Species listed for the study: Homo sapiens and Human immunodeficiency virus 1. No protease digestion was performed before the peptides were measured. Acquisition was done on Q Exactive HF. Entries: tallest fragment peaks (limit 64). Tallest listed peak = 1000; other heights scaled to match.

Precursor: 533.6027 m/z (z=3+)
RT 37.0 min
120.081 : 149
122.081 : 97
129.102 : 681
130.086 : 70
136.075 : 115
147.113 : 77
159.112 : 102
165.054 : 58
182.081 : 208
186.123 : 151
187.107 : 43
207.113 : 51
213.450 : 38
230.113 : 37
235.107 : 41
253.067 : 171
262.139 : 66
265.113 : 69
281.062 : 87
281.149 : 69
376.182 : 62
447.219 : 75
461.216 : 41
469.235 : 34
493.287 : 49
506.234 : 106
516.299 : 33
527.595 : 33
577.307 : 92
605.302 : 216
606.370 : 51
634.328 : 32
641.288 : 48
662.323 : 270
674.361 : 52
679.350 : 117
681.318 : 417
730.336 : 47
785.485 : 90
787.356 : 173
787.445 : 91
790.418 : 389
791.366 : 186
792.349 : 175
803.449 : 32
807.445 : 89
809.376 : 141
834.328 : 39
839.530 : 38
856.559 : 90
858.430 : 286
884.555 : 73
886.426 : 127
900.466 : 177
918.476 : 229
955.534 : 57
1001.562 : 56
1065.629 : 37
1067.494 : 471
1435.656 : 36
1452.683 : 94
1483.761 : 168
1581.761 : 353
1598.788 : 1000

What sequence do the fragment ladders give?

The precursor m/z of 533.6027 at charge 3+ translates to a neutral mass of 1597.786 Da.

y ladder as read from the C-terminus, with water plus a proton (19.018) as the base:
y1 147.113: +128.095 = K
y2 262.139: +115.026 = D
y3 376.182: +114.043 = N
y4 447.219: +71.037 = A
y6 681.318: +234.099 = possibly A + Y, or F + S, or H + P (order not shown)
y7 809.376: +128.058 = Q
y? 1483.761: +674.385 = a gap that this step does not resolve
From the last y ion to the whole peptide (MH+): 115.03 = D

For the b series, read from the N-terminus and start from a proton (1.007):
b? 506.234: +505.227 = a gap that this step does not resolve
b? 605.302: +99.068 = V
b? 662.323: +57.021 = G
b? 790.418: +128.095 = K
b? 918.476: +128.058 = Q
b? 1452.683: +534.207 = a gap that this step does not resolve
(MH+ - H2O) less the final b ion: 128.10 = K

Between the cleavages of b 506.234 and y 1483.761, by the precursor mass: 390.19 = a gap that this step does not resolve

What the steps support is D{390.19}VGKQ{234.099}ANDK; they leave the rest open.

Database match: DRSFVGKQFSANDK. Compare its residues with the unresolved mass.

- RSF: calculated 390.202, observed 390.19
- FS: calculated 234.100, observed 234.099
Whole peptide: calculated 1597.785 Da, measured 1597.786.

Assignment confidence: confident
Identified fragments:
  120.081 immonium F
  129.102 y(1)-H2O
  130.086 y(1)-NH3
  147.113 y(1)
  262.139 y(2)
  376.182 y(3)
  447.219 y(4)
  469.235 y(8)^2
  506.234 b(4)
  527.595 prec-H2O^3
  577.307 a(5)
  605.302 b(5)
  634.328 a(6)
  662.323 b(6)
  681.318 y(6)
  790.418 b(7)
  791.366 y(7)-H2O
  792.349 y(7)-NH3
  809.376 y(7)
  900.466 b(8)-H2O
  918.476 b(8)
  1435.656 b(13)-NH3
  1452.683 b(13)
  1483.761 y(13)
  1598.788 prec